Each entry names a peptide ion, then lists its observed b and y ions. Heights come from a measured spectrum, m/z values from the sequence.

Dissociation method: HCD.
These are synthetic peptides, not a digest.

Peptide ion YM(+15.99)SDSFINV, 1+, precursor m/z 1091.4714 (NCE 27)
232.129	12	y2
311.106	31	b2
398.138	13	b3
513.165	57	b4
600.197	33	b5
747.265	100	b6
781.373	15	y7
860.349	99	b7
974.392	43	b8

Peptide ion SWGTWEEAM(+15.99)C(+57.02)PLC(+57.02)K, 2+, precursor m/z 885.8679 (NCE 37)
147.113	7	y1
274.119	65	b2
307.143	75	y2
331.140	14	b3
420.228	10	y3
517.280	100	y4
677.311	28	y5
824.346	6	y6
895.383	5	y7
1024.426	6	y8
1153.469	11	y9

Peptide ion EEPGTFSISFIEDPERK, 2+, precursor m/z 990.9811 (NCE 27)
147.113	1	y1
259.092	4	b2
303.214	3	y2
514.214	2	b5
529.309	34	y4
644.336	6	y5
661.283	3	b6
734.378	2	y12^2
748.315	1	b7
773.379	8	y6
784.901	2	y13^2
813.412	2	y14^2
861.399	3	b8
861.938	100	y15^2
886.463	7	y7
926.460	3	y16^2
948.431	1	b9
1033.531	7	y8
1095.499	1	b10
1120.563	18	y9
1233.647	5	y10
1320.679	12	y11
1452.653	2	b13
1467.748	6	y12
1568.796	1	y13
1625.817	1	y14
1722.870	2	y15

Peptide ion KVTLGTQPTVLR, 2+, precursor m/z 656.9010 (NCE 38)
175.119	22	y1
228.171	11	b2
288.203	5	y2
329.218	5	b3
387.271	3	y3
442.302	3	b4
488.319	2	y4
585.372	40	y5
713.430	10	y6
728.430	2	b7
814.478	18	y7
871.500	86	y8
984.584	36	y9
1085.631	100	y10
1184.700	27	y11

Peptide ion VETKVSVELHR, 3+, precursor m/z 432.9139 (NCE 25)
156.593	2	y2^2
175.119	10	y1
213.135	12	y3^2
229.118	35	b2
277.656	6	y4^2
312.178	18	y2
327.190	5	y5^2
370.706	2	y6^2
420.240	6	y7^2
425.262	30	y3
458.261	5	b4
484.288	17	y8^2
534.812	100	y9^2
554.305	37	y4
599.333	80	y10^2
644.361	11	b6
653.373	8	y5
740.405	37	y6
743.430	2	b7
839.473	34	y7
872.472	5	b8

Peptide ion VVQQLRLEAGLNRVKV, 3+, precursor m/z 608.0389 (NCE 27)
118.086	1	y1
199.144	19	b2
246.181	2	y2
308.200	1	y5^2
327.203	4	b3
362.727	2	b6^2
364.742	1	y6^2
393.253	2	y7^2
419.269	1	b7^2
428.772	5	y8^2
455.261	1	b4
483.790	3	b8^2
493.293	1	y9^2
501.351	1	y4
519.309	1	b9^2
547.819	1	b10^2
549.835	1	y10^2
568.345	1	b5
615.394	4	y5
627.886	6	y11^2
684.428	10	y12^2
724.446	1	b6
728.478	2	y6
739.434	3	b13^2
748.457	26	y13^2
785.499	5	y7
788.968	3	b14^2
812.486	100	y14^2
837.531	1	b7
853.015	4	b15^2
856.536	5	y8
862.021	19	y15^2
966.573	2	b8
985.579	1	y9
1037.610	1	b9
1094.632	1	b10
1098.663	1	y10

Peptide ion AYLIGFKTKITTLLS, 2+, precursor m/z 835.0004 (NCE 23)
219.134	5	y2
235.108	29	b2
332.218	3	y3
348.192	71	b3
461.276	23	b4
518.297	9	b5
534.313	4	y5
604.866	4	y11^2
647.397	2	y6
661.408	12	y12^2
665.366	6	b6
669.395	5	b12^2
717.950	9	y13^2
725.937	40	b13^2
782.479	100	b14^2
793.461	2	b7
876.540	6	y8
894.508	5	b8
1004.635	6	y9
1022.603	4	b9
1135.687	9	b10
1151.703	4	y10
1208.725	12	y11
1236.735	7	b11
1321.809	3	y12
1337.783	3	b12
1450.867	2	b13

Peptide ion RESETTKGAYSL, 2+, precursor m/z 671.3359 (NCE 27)
132.102	2	y1
219.134	20	y2
286.151	4	b2
373.183	3	b3
382.197	20	y3
416.712	2	b7^2
445.222	9	b8^2
453.234	2	y4
480.741	35	b9^2
502.226	18	b4
510.256	14	y5
562.273	100	b10^2
603.273	20	b5
605.789	54	b11^2
638.351	11	y6
704.321	45	b6
739.398	4	y7
832.416	48	b7
840.446	5	y8
889.437	11	b8
960.474	30	b9
1056.521	2	y10
1123.538	8	b10
1185.563	3	y11

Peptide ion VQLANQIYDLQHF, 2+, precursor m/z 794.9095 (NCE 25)
228.134	100	b2
303.145	22	y2
341.218	46	b3
412.255	16	b4
431.204	9	y3
526.298	9	b5
544.288	14	y4
589.285	4	y9^2
624.804	1	y10^2
654.357	12	b6
659.315	29	y5
681.346	16	y11^2
712.370	3	b12^2
745.375	10	y12^2
767.441	11	b7
822.378	71	y6
930.504	4	b8
935.462	43	y7
1045.531	5	b9
1063.521	18	y8
1158.615	2	b10
1177.564	52	y9
1248.601	59	y10
1286.674	1	b11
1361.685	71	y11

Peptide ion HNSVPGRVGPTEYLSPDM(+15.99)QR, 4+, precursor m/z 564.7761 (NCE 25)
252.109	3	b2
331.650	38	y5^2
375.166	23	y6^2
438.210	5	b4
450.213	3	y3
465.565	1	b13^3
503.260	2	b14^3
513.240	1	y8^2
532.271	17	b15^3
551.791	3	b11^2
564.622	6	b16^3
565.240	7	y4
616.313	72	b12^2
662.293	55	y5
697.844	100	b13^2
749.325	36	y6
754.386	43	b14^2
797.902	18	b15^2
862.409	5	y7
1025.472	1	y8

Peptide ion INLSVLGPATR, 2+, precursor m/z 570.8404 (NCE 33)
175.119	6	y1
228.134	100	b2
276.167	2	y2
307.685	1	y6^2
341.218	16	b3
347.204	1	y3
357.219	1	y7^2
428.250	5	b4
444.257	20	y4
501.278	84	y5
527.319	5	b5
614.362	85	y6
640.403	1	b6
697.424	1	b7
713.430	36	y7
800.462	70	y8
913.547	39	y9
1027.589	10	y10

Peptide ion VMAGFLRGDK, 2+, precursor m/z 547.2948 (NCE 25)
147.113	24	y1
231.116	37	b2
302.153	9	b3
319.161	3	y3
432.240	44	y8^2
497.761	53	y9^2
506.243	5	b5
588.346	10	y5
735.415	7	y6
792.436	28	y7
863.473	100	y8
947.477	10	b9
994.514	8	y9